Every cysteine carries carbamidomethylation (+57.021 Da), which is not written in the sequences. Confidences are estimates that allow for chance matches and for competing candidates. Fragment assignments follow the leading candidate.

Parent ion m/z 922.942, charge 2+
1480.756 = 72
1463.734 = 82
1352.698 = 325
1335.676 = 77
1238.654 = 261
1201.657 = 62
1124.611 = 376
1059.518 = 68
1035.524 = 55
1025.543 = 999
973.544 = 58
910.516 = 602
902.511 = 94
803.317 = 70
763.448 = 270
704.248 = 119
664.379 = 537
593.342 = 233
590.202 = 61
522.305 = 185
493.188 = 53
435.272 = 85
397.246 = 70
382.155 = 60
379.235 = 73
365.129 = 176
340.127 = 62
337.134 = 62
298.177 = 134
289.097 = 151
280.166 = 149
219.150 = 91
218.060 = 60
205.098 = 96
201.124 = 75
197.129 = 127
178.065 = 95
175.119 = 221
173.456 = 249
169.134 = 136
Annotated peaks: y(1) 175.119, b(2) 205.098, internal-GC 218.060, internal-CQ 289.097, a(3) 337.134, b(3) 365.129, y(3) 435.272, b(4) 493.188, y(4) 522.305, b(5)-NH3 590.202, y(5) 593.342, y(6) 664.379, b(6)-NH3 704.248, y(7) 763.448, b(7)-NH3 803.317, y(8) 910.516, y(9) 1025.543, y(10) 1124.611, y(11) 1238.654, y(12)-NH3 1335.676, y(12) 1352.698, y(13)-NH3 1463.734, y(13) 1480.756
Leading candidate: FGCQNNVDFVAASFIR
Reliability: high
Modified residues: only the fixed ones | Explained intensity: 76% | Backbone bonds with an ion: 13 of 15 | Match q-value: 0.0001 | Protein match: Pyruvate kinase (pyk, D5RFQ4) | Residues: 183-198 | Protein's organism: Fusobacterium nucleatum | Measured neutral mass: 1843.869 Da

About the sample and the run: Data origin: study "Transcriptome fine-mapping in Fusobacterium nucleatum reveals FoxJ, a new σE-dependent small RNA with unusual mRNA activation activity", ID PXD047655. Sample organism: Fusobacterium nucleatum subsp. nucleatum ATCC 23726. Experimental condition: strain: ATCC 23726; material: cells; genome: NZ_CP028109.1. The enzyme used for digestion was trypsin. MS instrument: Orbitrap Fusion | fragmentation: HCD.